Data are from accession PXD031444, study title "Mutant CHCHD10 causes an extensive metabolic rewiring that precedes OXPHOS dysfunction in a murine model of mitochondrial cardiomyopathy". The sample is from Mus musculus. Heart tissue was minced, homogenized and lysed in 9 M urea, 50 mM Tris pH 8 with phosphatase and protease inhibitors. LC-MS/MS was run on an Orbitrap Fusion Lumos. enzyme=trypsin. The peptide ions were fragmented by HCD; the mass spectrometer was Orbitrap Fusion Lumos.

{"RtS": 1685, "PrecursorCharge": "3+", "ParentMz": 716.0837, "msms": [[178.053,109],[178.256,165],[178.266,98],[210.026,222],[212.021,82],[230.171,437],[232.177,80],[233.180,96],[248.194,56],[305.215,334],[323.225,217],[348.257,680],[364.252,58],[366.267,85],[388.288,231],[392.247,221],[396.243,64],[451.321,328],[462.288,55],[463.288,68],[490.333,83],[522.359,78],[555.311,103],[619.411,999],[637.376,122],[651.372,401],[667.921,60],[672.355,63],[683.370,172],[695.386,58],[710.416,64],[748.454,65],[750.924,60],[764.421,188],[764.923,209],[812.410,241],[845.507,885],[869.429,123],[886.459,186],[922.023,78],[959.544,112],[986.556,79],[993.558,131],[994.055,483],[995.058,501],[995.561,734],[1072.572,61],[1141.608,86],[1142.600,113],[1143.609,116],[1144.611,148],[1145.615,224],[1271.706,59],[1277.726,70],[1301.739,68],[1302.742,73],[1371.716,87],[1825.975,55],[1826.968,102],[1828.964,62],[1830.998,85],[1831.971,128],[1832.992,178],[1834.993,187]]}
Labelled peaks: 451.32: y1 +K[TMTpro], 522.36: y2 +A, 619.41: y3 +P, 748.45: y4 +E, 845.51: y5 +P, 667.92: y7^2+ +GK[TMTpro], 392.25: b1 +[TMTpro]-S, 555.31: b2 +Y, 683.37: b3 +Q, 812.41: b4 +E, 869.43: b5 +G, 1301.74: b6 +K[TMTpro], 651.37: b6^2+, 764.42: b8^2+ +PE, 364.25: a1, 305.22: whole tag, 764.92: b8^2+ iso1, 1302.74: b6 iso1
Peptide: [TMTpro]-SYQEGK[TMTpro]PEPAK[TMTpro] (firm, 99%)
Elemental formula: C78[13C]21H159N17[15N]6O28; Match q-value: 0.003; Protein's organism: Mus musculus; Precursor neutral mass: 2145.229 Da; Cleavage: one end was not made by the enzyme; Residues the ladder does not order: none